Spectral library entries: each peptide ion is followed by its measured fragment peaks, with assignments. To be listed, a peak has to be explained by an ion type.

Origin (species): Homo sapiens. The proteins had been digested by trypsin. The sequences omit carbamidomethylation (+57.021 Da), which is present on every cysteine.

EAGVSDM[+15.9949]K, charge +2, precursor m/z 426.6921
723.3351 <6> y(7)
652.2971 <29> y(6)
595.2776 <6> y(5)
588.2993 <29> y(6)-64
496.2068 <75> y(4)
478.1995 <4> y(4)-18
432.2099 <34> y(4)-64
350.1007 <5> int SDM[+15.9949]
345.1759 <7> y(3)-64
315.1677 <6> int AGVS
298.1428 <4> y(5)^2+
294.1486 <32> y(2)
258.1072 <4> b(3)
230.1512 <16> y(2)-64
201.0880 <7> b(2)
183.0764 <24> b(2)-18
173.0922 <31> a(2)
147.1132 <16> y(1)
130.0862 <9> y(1)-17
129.1024 <100> y(1)-18
Posterior probability: 99%